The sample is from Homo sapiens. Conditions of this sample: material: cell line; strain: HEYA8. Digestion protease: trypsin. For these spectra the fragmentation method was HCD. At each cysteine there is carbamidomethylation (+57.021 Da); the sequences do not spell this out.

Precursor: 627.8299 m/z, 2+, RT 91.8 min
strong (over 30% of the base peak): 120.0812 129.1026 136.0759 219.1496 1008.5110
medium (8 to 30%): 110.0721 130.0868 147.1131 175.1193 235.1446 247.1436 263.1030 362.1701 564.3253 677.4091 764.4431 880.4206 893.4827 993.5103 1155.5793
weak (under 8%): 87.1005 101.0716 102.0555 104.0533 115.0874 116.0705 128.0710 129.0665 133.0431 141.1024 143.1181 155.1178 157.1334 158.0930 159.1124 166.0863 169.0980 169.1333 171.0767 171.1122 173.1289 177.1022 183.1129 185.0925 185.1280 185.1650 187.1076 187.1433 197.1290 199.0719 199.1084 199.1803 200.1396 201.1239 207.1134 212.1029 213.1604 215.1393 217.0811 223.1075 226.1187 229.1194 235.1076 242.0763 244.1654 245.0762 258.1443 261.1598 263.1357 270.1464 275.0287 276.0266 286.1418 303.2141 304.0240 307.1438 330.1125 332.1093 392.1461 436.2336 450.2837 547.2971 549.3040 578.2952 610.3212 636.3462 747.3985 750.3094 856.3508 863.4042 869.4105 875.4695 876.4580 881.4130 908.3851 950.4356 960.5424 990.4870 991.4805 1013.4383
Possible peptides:
- VFDESLNFRK, 0.99
Modifications: none | Chemical formula: C57H87N15O17 | Theoretical neutral mass: 1253.6404 Da | Error: +3.8 ppm | Protein match: Centrosomal protein of 170 kDa (CEP170, Q5SW79) | Residues: 1358-1367 | Observed mass: 1253.645 Da
Ion assignments:
120.08  imm. F
219.15  a2
1008.51  y8
129.10  y1-H2O
764.44  y6
893.48  y7
147.11  y1
247.14  b2
564.33  y4
677.41  y5
263.10  internal-FD
1155.58  y9
362.17  b3
130.09  y1-NH3
102.06  imm. E
235.11  internal-FD-CO
201.12  internal-SL
245.08  internal-DE
450.28  y3
991.48  y8-NH3
547.30  y4-NH3
217.08  internal-ES
303.21  y2
173.13  internal-SL-CO
875.47  y7-H2O
578.30  y9²⁺
183.11  internal-SL-H2O
392.15  internal-FDE
332.11  internal-DES
199.07  internal-ES-H2O
876.46  y7-NH3